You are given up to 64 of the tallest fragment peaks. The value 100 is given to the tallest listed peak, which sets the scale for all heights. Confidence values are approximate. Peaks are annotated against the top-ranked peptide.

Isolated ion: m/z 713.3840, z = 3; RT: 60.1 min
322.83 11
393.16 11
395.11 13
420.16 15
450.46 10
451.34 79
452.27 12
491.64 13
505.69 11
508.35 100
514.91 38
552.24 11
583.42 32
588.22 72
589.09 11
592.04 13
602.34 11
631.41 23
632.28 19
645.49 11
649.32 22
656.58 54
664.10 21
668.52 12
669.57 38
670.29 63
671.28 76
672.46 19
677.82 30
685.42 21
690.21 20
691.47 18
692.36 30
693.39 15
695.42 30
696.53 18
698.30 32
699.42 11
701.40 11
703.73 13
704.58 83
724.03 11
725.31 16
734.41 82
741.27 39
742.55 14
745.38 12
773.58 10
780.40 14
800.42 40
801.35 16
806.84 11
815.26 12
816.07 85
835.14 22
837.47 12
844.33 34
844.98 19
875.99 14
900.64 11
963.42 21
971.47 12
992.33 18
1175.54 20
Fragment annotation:
- 451.34: y1
- 508.35: y2
- 671.28: y3
- 800.42: y4
- 963.42: y5
- 631.41: b4
- 900.64: b7
- 971.47: b8
- 514.91: b9^2+
- 1175.54: b10
- 588.22: b10^2+
- 734.41: b12^2+
- 816.07: b13^2+
- 844.33: b14^2+
- 670.29: y9^2+ or b11^2+
- 452.27: y1 iso1
- 672.46: y3 iso1
- 801.35: y4 iso1
Interpretation: (+304.21)-TGPAPATAGFYEYGK(+304.21)
Match probability: 0.99
Molecular formula: C87[13C]14H150N18[15N]4O28
Mass error: -1.8 ppm
Intensity explained: 47%
Bonds covered: 9 of 14
From protein: RNA-binding protein 20 (RBM20, Q5T481)
Residues whose order the peaks leave open: T1-A4, P5-T7

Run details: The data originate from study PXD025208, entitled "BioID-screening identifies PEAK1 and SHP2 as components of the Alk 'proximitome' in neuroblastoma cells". The sample material stems from Homo sapiens. Protease: trypsin. Acquisition details: instrument Orbitrap Fusion Lumos, fragmentation CID. Expect fragment mass errors of up to 0.5 m/z.